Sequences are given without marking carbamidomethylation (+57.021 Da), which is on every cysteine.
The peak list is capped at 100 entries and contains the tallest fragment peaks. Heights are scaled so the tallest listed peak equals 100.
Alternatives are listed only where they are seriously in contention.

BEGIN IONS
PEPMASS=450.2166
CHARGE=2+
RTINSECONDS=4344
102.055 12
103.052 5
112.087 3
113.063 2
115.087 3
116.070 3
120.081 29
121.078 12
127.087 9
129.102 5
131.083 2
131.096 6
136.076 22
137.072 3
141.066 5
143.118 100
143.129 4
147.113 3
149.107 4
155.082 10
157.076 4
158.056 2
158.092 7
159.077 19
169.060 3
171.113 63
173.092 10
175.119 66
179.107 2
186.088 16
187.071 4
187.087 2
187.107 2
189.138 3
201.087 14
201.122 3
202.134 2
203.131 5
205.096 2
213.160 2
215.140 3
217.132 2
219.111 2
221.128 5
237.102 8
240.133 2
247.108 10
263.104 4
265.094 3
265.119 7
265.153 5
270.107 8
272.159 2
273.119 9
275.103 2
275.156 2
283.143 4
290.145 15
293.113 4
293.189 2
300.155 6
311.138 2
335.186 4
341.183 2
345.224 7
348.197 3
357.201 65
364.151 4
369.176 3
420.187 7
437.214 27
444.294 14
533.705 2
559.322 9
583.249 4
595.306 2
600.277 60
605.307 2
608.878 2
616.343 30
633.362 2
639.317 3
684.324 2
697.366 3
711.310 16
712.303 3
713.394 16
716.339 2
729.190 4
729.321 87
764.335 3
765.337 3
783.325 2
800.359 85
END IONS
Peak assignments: {"imm E": 102.06, "imm R-NH3": 112.09, "imm F": 120.08, "imm Y": 136.08, "a2": 143.12, "y1-NH3": 158.09, "b2": 171.11, "AE-CO internal": 173.09, "y1": 175.12, "AE internal": 201.09, "FD internal": 263.10, "EY-CO internal": 265.12, "a3": 272.16, "y2-NH3": 273.12, "EY-H2O internal": 275.10, "YF-CO internal": 283.14, "y2": 290.15, "EY internal": 293.11, "b3": 300.16, "YF internal": 311.14, "AEY internal": 364.15, "y3-NH3": 420.19, "y3": 437.21, "y4-NH3": 583.25, "y4": 600.28, "y5-H2O": 711.31, "y5": 729.32, "y6-NH3": 783.33, "y6": 800.36}
ID: VAEYFDR
How sure: firm
Modified residues: none
Theoretical neutral mass: 898.4185 Da
Intensity explained: 64%
Cleavages seen: 6 of 6
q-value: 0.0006
Precursor neutral mass: 898.419 Da
Probable second peptide in the scan: DAPGDVGLR (2+, m/z 450.23): b2 187.07, y3 345.22, y4 444.29, y5 559.32, y6 616.34, y7 713.39

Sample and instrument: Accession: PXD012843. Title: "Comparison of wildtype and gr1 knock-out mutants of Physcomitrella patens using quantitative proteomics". This one is from Physcomitrium patens. The study asks how loss of the plastid/mitochondrial glutathione reductase GR1 affects the moss proteome and redox balance. Wild-type background (redox sensor line) and gr1 knockout protonema were metabolically labelled with 15N and mixed, under low light or after 1 h of high light, with one label swap per light condition. The sample: material: protonema; treatment: low light; mixed genotypes: wild type background (plastid roGFP2 sensor line) and gr1 knockout. Protein digestion was performed with trypsin. The mass spectrometer used was Q Exactive, with HCD as the fragmentation method.